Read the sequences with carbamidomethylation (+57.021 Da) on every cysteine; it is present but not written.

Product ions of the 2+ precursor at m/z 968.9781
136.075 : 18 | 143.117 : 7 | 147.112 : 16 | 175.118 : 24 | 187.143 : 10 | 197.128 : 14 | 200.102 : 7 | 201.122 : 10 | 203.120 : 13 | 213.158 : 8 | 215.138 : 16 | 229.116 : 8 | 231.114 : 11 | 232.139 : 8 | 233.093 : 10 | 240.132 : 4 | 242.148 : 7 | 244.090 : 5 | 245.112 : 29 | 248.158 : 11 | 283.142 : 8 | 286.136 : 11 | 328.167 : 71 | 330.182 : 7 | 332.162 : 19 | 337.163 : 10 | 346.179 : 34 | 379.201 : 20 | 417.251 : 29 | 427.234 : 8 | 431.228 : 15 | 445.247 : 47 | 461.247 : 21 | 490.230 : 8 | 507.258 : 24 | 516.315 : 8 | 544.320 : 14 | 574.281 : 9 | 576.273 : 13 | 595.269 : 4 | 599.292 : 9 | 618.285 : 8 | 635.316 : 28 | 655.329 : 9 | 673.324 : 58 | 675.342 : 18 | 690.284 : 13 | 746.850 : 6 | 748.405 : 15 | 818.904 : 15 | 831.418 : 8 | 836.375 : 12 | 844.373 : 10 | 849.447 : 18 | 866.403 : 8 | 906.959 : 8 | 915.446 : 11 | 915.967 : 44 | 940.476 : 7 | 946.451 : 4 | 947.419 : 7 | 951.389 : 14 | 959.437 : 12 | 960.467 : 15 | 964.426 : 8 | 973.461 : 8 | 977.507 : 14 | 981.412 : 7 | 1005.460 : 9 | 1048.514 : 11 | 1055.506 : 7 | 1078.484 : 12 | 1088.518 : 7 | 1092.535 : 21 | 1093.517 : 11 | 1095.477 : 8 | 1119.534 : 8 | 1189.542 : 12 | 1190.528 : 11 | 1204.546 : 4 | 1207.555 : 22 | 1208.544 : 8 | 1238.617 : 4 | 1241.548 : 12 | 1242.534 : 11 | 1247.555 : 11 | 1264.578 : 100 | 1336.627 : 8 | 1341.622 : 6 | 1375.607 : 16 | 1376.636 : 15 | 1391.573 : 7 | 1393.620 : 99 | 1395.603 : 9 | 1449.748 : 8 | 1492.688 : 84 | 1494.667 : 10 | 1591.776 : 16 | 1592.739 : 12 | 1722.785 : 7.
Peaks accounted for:
y1 +K: 147.112
y2 +T: 248.158
y3 +M: 379.201
y4 +Q: 507.258
y5 +Q: 635.316
y6 +L: 748.405
y7 +T: 849.447
y8 +Q: 977.507
y9 +D: 1092.535
y10 +D: 1207.555
y11 +G: 1264.578
y12 +E: 1393.620
y13 +V: 1492.688
y13²⁺: 746.850
y14 +V: 1591.776
y15 +M: 1722.785
b2 +LT: 215.138
b3 +M: 346.179
b4 +V: 445.247
b5 +V: 544.320
b11: 1189.542
y4-NH3: 490.230
y5-NH3: 618.285
y10-NH3: 1190.528
y11-NH3: 1247.555
y12-H2O: 1375.607
b2-H2O: 197.128
b3-H2O: 328.167
b4-H2O: 427.234
a2: 187.143
a4: 417.251
prec-NH3²⁺: 960.467
internal-VE-CO: 201.122
internal-MV-CO: 203.120
internal-VE: 229.116
internal-MV: 231.114
internal-TM: 233.093
internal-LQ: 242.148
internal-DQ: 244.090
internal-MVV: 330.182
internal-TMV: 332.162
internal-TMVV: 431.228
Candidates, best first:
1) LTMVVEGDDQTLQQMTK (prob. 90%)
Molecular formula: C80H137N21O30S2 | Error: +7.0 ppm | Cleavages seen: 15 of 16 | Observed mass: 1935.942 Da | Residues whose order the peaks leave open: L1-T2

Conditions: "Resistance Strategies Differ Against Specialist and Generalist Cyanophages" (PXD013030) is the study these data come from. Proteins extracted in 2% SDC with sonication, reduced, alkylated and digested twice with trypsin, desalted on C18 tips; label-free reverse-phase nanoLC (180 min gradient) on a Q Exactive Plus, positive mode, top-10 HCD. Sample details: organism: Synechococcus; treatment: cyanophage infection. Proteins were proteolysed with trypsin. The technique used to fragment the peptides was HCD.